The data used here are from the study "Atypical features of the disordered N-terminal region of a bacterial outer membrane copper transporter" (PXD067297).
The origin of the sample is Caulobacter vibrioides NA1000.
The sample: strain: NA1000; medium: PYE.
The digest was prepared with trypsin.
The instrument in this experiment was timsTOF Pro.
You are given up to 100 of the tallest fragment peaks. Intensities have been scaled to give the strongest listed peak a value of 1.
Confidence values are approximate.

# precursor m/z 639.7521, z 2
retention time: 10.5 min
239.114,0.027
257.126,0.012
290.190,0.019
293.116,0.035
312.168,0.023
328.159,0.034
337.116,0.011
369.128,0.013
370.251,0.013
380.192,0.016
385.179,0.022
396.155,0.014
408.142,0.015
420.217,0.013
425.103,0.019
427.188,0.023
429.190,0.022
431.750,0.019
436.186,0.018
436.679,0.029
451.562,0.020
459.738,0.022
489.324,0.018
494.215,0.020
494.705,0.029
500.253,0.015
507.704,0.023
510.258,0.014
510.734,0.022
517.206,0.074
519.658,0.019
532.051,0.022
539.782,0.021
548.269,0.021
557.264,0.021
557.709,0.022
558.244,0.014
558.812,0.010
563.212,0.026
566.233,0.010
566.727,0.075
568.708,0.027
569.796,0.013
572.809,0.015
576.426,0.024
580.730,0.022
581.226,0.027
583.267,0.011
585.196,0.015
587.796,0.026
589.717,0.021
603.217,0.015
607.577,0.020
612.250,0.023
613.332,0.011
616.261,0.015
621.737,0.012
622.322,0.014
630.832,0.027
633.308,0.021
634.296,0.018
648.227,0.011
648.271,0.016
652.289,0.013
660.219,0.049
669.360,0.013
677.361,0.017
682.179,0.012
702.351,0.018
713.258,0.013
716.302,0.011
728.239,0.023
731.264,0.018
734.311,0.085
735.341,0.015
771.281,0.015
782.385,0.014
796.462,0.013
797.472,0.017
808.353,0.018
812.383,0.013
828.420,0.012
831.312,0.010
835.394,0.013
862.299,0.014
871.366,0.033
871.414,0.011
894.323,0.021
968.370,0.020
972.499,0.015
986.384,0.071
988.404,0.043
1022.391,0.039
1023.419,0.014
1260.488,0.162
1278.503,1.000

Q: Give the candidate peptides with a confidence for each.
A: YEDHDAYGAHT (prob. 99%)

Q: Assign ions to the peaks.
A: 257.126 y2, 328.159 y3, 385.179 y4, 734.311 y7, 871.366 y8, 436.186 y8++, 986.384 y9, 293.116 b2, 408.142 b3, 660.219 b5, 731.264 b6, 894.323 b7, 1022.391 b9, 239.114 y2-H2O, 716.302 y7-H2O, 427.188 y8-H2O++, 968.370 y9-H2O, 713.258 b6-H2O, 1278.503 parent

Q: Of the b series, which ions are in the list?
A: b2, b3, b5, b6, b7 and b9.

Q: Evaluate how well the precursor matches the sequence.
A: The calculated m/z is 639.7547, so the error is -4.1 ppm.

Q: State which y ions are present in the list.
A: y2, y3, y4, y7, y8 and y9.